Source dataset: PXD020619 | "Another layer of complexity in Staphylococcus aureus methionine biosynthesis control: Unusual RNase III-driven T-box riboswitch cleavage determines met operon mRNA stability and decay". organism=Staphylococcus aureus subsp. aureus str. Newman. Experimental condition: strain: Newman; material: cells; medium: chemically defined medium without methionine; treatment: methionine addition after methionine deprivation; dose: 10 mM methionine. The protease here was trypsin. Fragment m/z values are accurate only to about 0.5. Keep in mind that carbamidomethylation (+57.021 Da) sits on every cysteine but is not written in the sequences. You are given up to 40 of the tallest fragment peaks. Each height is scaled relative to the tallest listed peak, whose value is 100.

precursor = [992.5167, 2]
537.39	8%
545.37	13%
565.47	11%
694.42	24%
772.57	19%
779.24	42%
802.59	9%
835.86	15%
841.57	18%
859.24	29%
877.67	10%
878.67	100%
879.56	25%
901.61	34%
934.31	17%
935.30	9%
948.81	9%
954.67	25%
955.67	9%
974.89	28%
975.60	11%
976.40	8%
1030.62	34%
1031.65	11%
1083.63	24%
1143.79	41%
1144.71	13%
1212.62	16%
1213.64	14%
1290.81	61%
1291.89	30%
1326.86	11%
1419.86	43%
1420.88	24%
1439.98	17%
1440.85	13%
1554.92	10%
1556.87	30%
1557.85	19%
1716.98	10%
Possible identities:
1) VQSLHEFLEENINYLK(+8.01) - 0.99
Monoisotopic mass: 1983.0193 Da | Error: -0.2 ppm | Intensity explained: 72% | Protein: Putative pyridoxal phosphate-dependent acyltransferase (SAV0550, P60121) | Protein positions: 2-17 | Protein's organism: Staphylococcus aureus | Order not shown by the fragments: V1-S3, N13-Y14, L15-K16
Interpreted peaks: 545.37 -> y(4), 772.57 -> y(6), 901.61 -> y(7), 1030.62 -> y(8), 1143.79 -> y(9), 1290.81 -> y(10), 1419.86 -> y(11), 1556.87 -> y(12), 779.24 -> y(12)(2+), 835.86 -> y(13)(2+), 565.47 -> b(5), 694.42 -> b(6), 841.57 -> b(7), 954.67 -> b(8), 1083.63 -> b(9), 1212.62 -> b(10), 1326.86 -> b(11), 1716.98 -> b(14), 859.24 -> b(14)(2+), 934.31 -> y(15)-H2O(2+), 537.39 -> a(5), 955.67 -> b(8) iso1, 1031.65 -> y(8) iso1, 1144.71 -> y(9) iso1, 1213.64 -> b(10) iso1, 1291.89 -> y(10) iso1, 1420.88 -> y(11) iso1, 1557.85 -> y(12) iso1